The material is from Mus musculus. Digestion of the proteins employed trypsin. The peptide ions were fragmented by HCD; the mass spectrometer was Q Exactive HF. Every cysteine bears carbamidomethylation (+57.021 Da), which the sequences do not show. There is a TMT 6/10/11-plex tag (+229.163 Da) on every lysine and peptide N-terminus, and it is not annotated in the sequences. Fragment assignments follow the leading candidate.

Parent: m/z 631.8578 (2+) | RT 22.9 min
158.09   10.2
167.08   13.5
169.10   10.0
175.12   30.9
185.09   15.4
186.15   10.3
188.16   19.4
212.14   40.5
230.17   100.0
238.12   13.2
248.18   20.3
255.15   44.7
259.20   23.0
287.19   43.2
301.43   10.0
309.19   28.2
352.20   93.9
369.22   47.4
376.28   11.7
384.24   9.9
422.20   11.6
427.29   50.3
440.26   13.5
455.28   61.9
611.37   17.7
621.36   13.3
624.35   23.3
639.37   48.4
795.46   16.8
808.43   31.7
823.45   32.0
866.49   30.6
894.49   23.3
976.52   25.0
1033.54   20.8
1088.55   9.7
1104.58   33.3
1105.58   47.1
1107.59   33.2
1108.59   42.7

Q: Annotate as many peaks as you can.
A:
175.12  y1
369.22  y3
440.26  y4
624.35  y6
808.43  y8
976.52  y10
287.19  b1
384.24  b2
455.28  b3
639.37  b5
823.45  b7
894.49  b8
158.09  y1-NH3
255.15  y2-NH3
352.20  y3-NH3
621.36  b5-H2O
259.20  a1
427.29  a3
611.37  a5
795.46  a7
866.49  a8
167.08  internal PS-H2O
169.10  internal PA
185.09  internal PS
230.17  intact tag

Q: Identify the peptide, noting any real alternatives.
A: GPAPSPSAPPR
P(correct): 0.99